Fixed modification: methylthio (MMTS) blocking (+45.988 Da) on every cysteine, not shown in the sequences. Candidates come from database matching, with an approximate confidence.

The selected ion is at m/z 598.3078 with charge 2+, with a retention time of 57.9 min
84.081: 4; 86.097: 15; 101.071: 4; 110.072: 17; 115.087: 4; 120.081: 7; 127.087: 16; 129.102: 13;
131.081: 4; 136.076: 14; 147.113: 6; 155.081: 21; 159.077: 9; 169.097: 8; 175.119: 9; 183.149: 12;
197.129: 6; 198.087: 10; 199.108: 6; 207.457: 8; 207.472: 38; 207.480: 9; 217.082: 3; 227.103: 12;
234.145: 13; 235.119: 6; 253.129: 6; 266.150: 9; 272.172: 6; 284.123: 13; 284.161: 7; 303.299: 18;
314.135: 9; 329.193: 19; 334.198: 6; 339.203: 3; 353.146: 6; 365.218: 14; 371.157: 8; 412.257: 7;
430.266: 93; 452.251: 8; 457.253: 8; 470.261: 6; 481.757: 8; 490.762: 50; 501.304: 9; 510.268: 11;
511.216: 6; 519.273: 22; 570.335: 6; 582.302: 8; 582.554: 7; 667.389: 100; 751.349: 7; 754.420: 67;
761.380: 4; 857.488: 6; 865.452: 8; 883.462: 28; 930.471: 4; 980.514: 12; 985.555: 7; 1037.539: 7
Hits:
- ASGPESPLQGPR (firm, 99%)
Modifications: none
Chemical formula: C50H82N16O18
Monoisotopic mass: 1194.5993 Da
Share of listed intensity explained: 57%
Cleavages seen: 10 of 11
Protein match: Histone-lysine N-methyltransferase 2B (Kmt2b, O08550)
Protein's organism: Mus musculus
Precursor neutral mass: 1194.601 Da
Peak identities: 86.10 -> immonium L/I; 101.07 -> immonium Q; 127.09 -> internal GP-CO; 131.08 -> a2+; 155.08 -> internal GP; 159.08 -> b2+; 175.12 -> y1+; 198.09 -> b3-H2O+; 199.11 -> internal PE-CO; 217.08 -> internal ES; 227.10 -> internal PE; 272.17 -> y2+; 284.12 -> internal GPE; 314.14 -> internal PES; 329.19 -> y3+; 334.20 -> y6++; 339.20 -> internal PLQ; 371.16 -> internal SGPE; 457.25 -> y4+; 481.76 -> y9-H2O++; 490.76 -> y9++; 510.27 -> y10-H2O++; 511.22 -> b6-H2O+; 519.27 -> y10++; 570.34 -> y5+; 667.39 -> y6+; 754.42 -> y7+; 865.45 -> y8-H2O+; 883.46 -> y8+; 980.51 -> y9+; 1037.54 -> y10+

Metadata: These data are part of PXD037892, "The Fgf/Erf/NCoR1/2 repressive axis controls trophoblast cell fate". Taxonomy: Mus musculus. The sample: strain: TSGFP trophoblast stem cell line; material: trophoblast stem cells; genotype: Tbl1x-3xFlag overexpression; treatment: PD0325901; dose: 3 µM; extract: anti-FLAG co-immunoprecipitation of nuclear extract, on-bead digest; method: Q Exactive HF. Enzyme used for proteolysis: trypsin. How were the ions fragmented? By HCD.